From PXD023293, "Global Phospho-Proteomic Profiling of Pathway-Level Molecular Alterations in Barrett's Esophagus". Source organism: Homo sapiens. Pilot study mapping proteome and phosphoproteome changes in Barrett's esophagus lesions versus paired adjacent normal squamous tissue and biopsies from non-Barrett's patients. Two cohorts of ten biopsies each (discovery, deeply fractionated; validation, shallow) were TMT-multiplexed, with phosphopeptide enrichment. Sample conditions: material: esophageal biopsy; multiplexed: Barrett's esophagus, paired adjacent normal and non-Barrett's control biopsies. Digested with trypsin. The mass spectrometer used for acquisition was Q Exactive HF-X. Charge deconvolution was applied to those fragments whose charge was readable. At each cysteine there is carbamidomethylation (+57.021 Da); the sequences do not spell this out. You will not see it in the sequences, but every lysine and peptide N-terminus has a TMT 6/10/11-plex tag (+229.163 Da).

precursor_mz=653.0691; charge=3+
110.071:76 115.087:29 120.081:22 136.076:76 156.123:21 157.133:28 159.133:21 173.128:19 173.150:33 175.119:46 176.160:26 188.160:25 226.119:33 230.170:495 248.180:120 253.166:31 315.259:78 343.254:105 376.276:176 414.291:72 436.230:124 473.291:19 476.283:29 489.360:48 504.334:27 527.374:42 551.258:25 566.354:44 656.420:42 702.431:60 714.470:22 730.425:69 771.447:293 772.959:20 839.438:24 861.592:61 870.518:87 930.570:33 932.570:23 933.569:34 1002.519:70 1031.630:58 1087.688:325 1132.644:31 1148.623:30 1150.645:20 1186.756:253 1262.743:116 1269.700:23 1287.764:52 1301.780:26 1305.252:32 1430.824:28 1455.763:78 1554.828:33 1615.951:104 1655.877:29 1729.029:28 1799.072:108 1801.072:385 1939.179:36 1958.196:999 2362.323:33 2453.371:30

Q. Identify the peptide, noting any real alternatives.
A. IALEDVPEKQK
Chance of being right: 99%

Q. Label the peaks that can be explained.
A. 230.170 (whole tag) | 1087.688 (y5) | 771.447 (b5) | 1186.756 (y6) | 376.276 (y1) | 343.254 (b1) | 870.518 (b6) | 315.259 (a1) | 414.291 (b2) | 861.592 (y3) | 527.374 (b3) | 656.420 (b4) | 1430.824 (y8) | 504.334 (y2) | 1301.780 (y7)